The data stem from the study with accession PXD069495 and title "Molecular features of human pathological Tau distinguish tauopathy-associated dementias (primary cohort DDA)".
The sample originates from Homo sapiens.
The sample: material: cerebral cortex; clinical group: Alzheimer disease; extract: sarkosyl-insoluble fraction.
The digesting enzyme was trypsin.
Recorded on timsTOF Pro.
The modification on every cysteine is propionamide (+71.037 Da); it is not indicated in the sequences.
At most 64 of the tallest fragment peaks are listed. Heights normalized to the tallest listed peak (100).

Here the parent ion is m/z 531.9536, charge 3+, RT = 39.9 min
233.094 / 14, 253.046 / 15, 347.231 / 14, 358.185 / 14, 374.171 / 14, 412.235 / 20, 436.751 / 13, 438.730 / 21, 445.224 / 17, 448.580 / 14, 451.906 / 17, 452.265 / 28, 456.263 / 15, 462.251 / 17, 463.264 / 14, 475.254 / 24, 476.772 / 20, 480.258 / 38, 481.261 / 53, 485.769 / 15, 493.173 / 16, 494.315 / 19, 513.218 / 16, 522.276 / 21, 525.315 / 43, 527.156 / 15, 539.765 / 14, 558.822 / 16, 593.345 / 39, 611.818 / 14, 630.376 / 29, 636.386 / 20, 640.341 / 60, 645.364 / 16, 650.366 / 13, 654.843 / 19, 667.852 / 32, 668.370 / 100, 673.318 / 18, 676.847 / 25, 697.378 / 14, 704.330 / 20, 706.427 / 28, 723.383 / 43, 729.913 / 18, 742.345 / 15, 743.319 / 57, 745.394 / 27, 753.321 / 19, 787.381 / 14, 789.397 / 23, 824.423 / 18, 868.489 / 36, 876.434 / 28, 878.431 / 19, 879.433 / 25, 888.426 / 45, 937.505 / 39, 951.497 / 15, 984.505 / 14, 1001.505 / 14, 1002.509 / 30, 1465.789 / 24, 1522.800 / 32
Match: AGLTHIITM(ox)DLHQK
Certainty: tentative, 50%
Runners-up: AGLTHLITM(ox)DLHQK, tentative, 50%
Leucine and isoleucine cannot be told apart here.
Explained peaks, assuming the first: 412.235: y3 | 452.265: a5 | 462.251: b5-H2O | 480.258: b5 | 513.218: internal M(ox)DLH | 525.315: y4 | 593.345: b6 | 640.341: y5 | 667.852: y11-H2O^2 | 676.847: y11^2 | 706.427: b7 | 723.383: y6-CH4SO | 787.381: y6 | 824.423: y7-CH4SO | 888.426: y7 | 1001.505: y8 | 1465.789: y12 | 1522.800: y13